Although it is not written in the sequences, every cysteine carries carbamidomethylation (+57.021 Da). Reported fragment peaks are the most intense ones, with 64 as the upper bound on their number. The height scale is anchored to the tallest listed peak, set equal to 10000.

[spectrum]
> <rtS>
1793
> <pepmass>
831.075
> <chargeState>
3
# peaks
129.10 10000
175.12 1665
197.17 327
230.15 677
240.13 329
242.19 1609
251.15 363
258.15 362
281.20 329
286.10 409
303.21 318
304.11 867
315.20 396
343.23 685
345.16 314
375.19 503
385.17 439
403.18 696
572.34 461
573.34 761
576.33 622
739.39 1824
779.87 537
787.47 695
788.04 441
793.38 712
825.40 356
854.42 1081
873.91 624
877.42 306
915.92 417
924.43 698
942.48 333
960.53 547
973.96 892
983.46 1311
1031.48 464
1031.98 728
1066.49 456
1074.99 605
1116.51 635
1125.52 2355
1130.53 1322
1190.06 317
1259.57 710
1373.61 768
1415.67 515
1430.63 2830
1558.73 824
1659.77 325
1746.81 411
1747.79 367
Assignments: {"175.12": "y1", "303.21": "y2", "576.33": "y4", "739.39": "y5", "854.42": "y6", "983.46": "y7", "1130.53": "y8", "1259.57": "y9", "1373.61": "y10", "1430.63": "y11", "1558.73": "y12", "779.87": "y12 2+", "1659.77": "y13", "1746.81": "y14", "873.91": "y14 2+", "924.43": "y15 2+", "973.96": "y16 2+", "1031.48": "y17 2+", "1074.99": "y18 2+", "1125.52": "y19 2+", "793.38": "y20 3+", "242.19": "b2", "343.23": "b3", "915.92": "y15-NH3 2+", "1066.49": "y18-NH3 2+", "1116.51": "y19-H2O 2+", "825.40": "p-NH3 3+", "230.15": "KT internal", "286.10": "TSD-H2O internal", "304.11": "TSD internal", "403.18": "TSDV internal", "1031.98": "y17 2+ isotope"}
Candidate: IKTSDVTSTKGNEFEDYCLKR
Reliability: 0.99
Chemical formula: C106H171N29O38S
Calculated monoisotopic mass: 2490.2061 Da
Explained intensity: 61%
Cleavages seen: 19 of 20
From protein: Probable ATP-dependent RNA helicase DDX6 (DDX6, P26196)
Taxon: Homo sapiens
Order taken from the database: C18-L19

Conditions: Sample origin: Homo sapiens. Enzyme used for proteolysis: trypsin. How were the ions fragmented? By HCD.